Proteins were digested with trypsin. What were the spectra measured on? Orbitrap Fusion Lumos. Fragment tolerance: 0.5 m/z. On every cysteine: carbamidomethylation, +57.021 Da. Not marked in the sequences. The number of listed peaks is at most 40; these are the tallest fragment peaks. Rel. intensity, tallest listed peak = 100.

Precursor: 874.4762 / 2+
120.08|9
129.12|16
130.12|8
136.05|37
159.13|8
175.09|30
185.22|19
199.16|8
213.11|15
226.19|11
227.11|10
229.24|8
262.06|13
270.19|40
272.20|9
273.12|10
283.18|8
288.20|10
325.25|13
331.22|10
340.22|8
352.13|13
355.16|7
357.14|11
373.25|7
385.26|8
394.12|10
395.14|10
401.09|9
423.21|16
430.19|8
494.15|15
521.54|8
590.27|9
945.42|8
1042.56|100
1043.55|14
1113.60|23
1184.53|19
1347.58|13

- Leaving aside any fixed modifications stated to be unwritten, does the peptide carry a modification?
  Negative.

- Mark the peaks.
  y1 +R = 175.09; y9 = 945.42; y10 +P = 1042.56; y11 +A = 1113.60; y12 +A = 1184.53; y13 +Y = 1347.58; b2 +IV = 213.11; b3 +G = 270.19; b4 +M = 401.09; y2-H2O = 272.20; y2-NH3 = 273.12; y3-H2O = 385.26; a2 = 185.22; a4 = 373.25; Imm-Y = 136.05; y10 isotope = 1043.55

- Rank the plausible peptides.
  IVGMYAAPAGSTLLIDR, firm

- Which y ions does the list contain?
  y1, y9, y10, y11, y12 and y13.

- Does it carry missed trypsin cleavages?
  No missed cleavages.